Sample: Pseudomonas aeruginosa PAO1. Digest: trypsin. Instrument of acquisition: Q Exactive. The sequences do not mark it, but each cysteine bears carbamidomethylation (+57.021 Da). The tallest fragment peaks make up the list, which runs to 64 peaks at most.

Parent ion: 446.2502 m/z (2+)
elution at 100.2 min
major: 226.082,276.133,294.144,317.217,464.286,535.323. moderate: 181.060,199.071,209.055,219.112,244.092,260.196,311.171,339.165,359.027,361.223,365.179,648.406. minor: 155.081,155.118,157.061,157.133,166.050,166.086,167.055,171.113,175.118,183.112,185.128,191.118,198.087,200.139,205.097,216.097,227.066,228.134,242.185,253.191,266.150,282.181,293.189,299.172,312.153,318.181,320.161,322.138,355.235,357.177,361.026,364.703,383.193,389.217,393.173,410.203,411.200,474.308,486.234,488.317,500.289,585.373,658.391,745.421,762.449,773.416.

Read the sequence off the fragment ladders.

Precursor: m/z 446.2502; charge: 2+; neutral mass: 890.486 Da.

y ladder from the C-terminus, baseline water + proton = 19.018:
y2 260.196: +241.178 = a gap that could be K + L/I
y3 317.217: +57.021 = G
y4 464.286: +147.069 = F
y5 535.323: +71.037 = A
y6 648.406: +113.083 = L/I
y7 762.449: +114.043 = N
From: last y ion; to: whole peptide (MH+); difference: 129.04 = E

b-ion series, N-terminus onward, starting at 1.007 (a proton):
b2 244.092: +243.085 = a gap that could be D + Q, or E + N, or G + W
b3 357.177: +113.085 = L/I

Reading, N- to C-terminus: ENLAFG[241.178 Da] (unresolved stretches are given as masses). Read L as L or I.

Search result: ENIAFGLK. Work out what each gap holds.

Gap 241.178 -> LK (241.179)
Whole peptide: calculated 890.486 Da, measured 890.486.

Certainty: secure, 99%
Peak assignments: 260.196 -> y2, 317.217 -> y3, 464.286 -> y4, 535.323 -> y5, 648.406 -> y6, 762.449 -> y7, 244.092 -> b2, 357.177 -> b3, 242.185 -> y2-18, 745.421 -> y7-17, 226.082 -> b2-18, 227.066 -> b2-17, 339.165 -> b3-18, 410.203 -> b4-18, 216.097 -> a2, 157.133 -> int(IA-28), 171.113 -> int(GL), 185.128 -> int(IA), 191.118 -> int(AF-28), 200.139 -> int(NI-28), 205.097 -> int(FG), 219.112 -> int(AF), 228.134 -> int(NI), 276.133 -> int(AFG), 299.172 -> int(NIA), 318.181 -> int(FGL), 389.217 -> int(IAFG)